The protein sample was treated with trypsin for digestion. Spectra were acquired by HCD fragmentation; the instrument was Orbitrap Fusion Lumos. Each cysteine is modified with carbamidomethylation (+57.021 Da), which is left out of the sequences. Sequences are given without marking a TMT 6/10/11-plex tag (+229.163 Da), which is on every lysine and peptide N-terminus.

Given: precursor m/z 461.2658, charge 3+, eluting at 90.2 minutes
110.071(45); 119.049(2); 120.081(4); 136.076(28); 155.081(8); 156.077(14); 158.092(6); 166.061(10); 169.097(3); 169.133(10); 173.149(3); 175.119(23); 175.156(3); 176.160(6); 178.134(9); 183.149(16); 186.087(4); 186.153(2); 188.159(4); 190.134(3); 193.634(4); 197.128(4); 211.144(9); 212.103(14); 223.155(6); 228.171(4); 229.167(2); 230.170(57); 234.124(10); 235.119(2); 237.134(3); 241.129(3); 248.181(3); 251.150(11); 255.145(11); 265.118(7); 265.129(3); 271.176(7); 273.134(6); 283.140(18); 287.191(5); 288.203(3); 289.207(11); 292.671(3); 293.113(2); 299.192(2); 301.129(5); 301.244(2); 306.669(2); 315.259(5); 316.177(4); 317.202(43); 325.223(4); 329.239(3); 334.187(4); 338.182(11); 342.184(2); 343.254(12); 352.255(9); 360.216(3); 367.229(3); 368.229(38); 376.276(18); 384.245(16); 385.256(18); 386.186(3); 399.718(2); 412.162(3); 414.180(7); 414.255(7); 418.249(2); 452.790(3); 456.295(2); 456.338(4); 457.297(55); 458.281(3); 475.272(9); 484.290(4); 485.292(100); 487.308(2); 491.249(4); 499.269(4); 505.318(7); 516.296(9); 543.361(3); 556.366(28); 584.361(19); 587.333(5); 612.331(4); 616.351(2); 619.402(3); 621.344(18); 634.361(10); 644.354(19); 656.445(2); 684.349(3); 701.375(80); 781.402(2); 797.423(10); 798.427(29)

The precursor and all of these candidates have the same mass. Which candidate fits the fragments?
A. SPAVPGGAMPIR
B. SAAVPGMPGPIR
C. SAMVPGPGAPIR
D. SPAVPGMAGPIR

Candidate A, SPAVPGGAMPIR.

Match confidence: 0.99
Explained peaks: 155.081: int. PG, 158.092: y1-NH3, 169.097: int. PA, 169.133: int. VP-CO, 175.119: y1, 183.149: int. PI-CO, 186.087: int. GGA, 197.128: int. VP, 211.144: int. PI, 212.103: int. PGG, 230.170: tag ion, 271.176: y2-NH3, 283.140: int. PGGA, 288.203: y2, 289.207: a1, 317.202: b1, 342.184: int. MPI, 368.229: y3-NH3, 385.256: y3, 399.718: y8^2, 414.180: int. PGGAM, 414.255: b2, 457.297: a3, 485.292: b3, 499.269: y4-NH3, 516.296: y4, 556.366: a4, 584.361: b4, 587.333: y5, 644.354: y6, 684.349: y7-NH3, 701.375: y7, 781.402: y8-NH3, 798.427: y8